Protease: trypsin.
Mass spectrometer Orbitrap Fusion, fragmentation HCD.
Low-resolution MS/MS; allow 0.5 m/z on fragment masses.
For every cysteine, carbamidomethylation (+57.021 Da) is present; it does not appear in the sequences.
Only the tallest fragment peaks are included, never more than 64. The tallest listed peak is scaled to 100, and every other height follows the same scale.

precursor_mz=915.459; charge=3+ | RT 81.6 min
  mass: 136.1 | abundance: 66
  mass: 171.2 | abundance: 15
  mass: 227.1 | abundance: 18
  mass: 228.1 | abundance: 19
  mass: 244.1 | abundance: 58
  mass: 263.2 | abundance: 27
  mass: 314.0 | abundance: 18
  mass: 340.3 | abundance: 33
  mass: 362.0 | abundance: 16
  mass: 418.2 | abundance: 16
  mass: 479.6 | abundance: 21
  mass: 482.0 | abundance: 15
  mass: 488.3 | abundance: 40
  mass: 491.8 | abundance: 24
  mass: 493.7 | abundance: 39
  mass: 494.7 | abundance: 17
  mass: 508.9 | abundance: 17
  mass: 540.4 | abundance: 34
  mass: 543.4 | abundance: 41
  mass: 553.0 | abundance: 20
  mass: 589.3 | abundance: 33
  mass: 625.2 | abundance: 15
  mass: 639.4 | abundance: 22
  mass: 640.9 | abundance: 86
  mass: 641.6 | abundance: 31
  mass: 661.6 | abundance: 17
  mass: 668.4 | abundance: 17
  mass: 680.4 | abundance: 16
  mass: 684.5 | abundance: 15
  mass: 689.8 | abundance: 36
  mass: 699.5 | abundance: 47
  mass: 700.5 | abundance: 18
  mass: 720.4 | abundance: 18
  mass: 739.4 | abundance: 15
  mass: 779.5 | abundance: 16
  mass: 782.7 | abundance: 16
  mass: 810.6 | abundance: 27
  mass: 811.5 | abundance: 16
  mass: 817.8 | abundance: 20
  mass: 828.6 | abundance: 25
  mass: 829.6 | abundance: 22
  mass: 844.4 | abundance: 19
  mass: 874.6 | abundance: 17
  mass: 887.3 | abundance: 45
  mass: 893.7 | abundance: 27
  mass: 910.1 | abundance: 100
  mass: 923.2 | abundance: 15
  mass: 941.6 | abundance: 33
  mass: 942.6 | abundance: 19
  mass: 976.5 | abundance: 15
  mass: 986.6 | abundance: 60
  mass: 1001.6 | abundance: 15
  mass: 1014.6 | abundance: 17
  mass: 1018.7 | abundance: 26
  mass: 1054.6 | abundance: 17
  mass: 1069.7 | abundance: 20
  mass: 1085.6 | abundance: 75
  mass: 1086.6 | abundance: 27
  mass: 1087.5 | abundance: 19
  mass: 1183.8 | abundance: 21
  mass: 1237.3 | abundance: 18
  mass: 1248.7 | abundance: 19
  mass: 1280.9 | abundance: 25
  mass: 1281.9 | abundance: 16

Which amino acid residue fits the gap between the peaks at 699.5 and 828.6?
The two peaks differ by 129.1; this matches glutamate (E), residue mass 129.0.

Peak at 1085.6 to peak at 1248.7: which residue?
The separation is 163.1, consistent with tyrosine (Y) at residue mass 163.1.

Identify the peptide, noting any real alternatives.
ARPDGQFDVVYESPELIEPNPFPK (confidence 99%)

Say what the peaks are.
244.1 = y_2, 488.3 = y_4, 699.5 = y_6, 828.6 = y_7, 941.6 = y_8, 1054.6 = y_9, 1183.8 = y_10, 1280.9 = y_11, 640.9 = y_11++, 684.5 = y_12++, 228.1 = b_2, 887.3 = b_8, 986.6 = b_9, 493.7 = b_9++, 1085.6 = b_10, 543.4 = b_10++, 1248.7 = b_11, 689.8 = b_12++, 810.6 = y_7-H2O, 893.7 = b_16-H2O++, 1014.6 = b_18-H2O++, 625.2 = b_11++ or b_6, 136.1 = Imm-Y, 700.5 = y_6 isotope, 811.5 = y_7-H2O isotope, 942.6 = y_8 isotope, 1086.6 = b_10 isotope, 1281.9 = y_11 isotope

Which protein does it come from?
Short-chain amide-urea binding porin (fmdD, A0A2N9AVZ9), residues 387 to 410 (shared; other genes: 1).

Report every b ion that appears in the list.
b2, b8, b9, b10, b11 and b12.

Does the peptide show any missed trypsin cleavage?
Count: 0.

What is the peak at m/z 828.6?
Assignment for m/z 828.6: y_7, i.e. the last 7 residues (EPNPFPK), charge 1+.